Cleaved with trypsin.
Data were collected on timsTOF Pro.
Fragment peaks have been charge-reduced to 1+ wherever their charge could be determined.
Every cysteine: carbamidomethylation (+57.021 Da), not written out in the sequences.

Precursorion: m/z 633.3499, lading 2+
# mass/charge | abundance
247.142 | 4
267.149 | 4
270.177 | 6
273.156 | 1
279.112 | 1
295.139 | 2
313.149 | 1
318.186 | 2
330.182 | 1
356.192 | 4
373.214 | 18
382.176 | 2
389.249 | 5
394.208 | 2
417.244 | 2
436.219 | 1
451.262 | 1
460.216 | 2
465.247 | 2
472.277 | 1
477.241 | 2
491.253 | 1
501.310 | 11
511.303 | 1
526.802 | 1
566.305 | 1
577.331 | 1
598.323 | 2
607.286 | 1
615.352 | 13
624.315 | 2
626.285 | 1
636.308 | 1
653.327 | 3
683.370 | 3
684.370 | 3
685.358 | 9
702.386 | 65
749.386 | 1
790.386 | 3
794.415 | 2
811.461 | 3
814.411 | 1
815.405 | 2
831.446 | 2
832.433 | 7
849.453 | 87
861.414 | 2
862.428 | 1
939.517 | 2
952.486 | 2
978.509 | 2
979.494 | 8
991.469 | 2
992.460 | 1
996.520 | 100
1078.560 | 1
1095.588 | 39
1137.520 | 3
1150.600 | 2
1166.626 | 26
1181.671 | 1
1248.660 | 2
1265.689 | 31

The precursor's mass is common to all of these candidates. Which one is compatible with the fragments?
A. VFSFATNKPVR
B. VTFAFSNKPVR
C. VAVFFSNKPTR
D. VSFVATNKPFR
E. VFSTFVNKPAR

C fits best.

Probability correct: 0.99
Labelled peaks: {"internal-VF": 247.142, "internal-FF-CO": 267.149, "b3": 270.177, "internal-FF": 295.139, "y3-NH3": 356.192, "y3": 373.214, "internal-FFS": 382.176, "a4": 389.249, "internal-VFF": 394.208, "b4": 417.244, "internal-AVFF": 465.247, "internal-FSNK": 477.241, "y4": 501.310, "y5-NH3": 598.323, "y5": 615.352, "y6-H2O": 684.370, "y6-NH3": 685.358, "y6": 702.386, "y7-H2O": 831.446, "y7-NH3": 832.433, "y7": 849.453, "y8-H2O": 978.509, "y8-NH3": 979.494, "y8": 996.520, "y9-NH3": 1078.560, "y9": 1095.588, "y10": 1166.626, "precursor": 1265.689}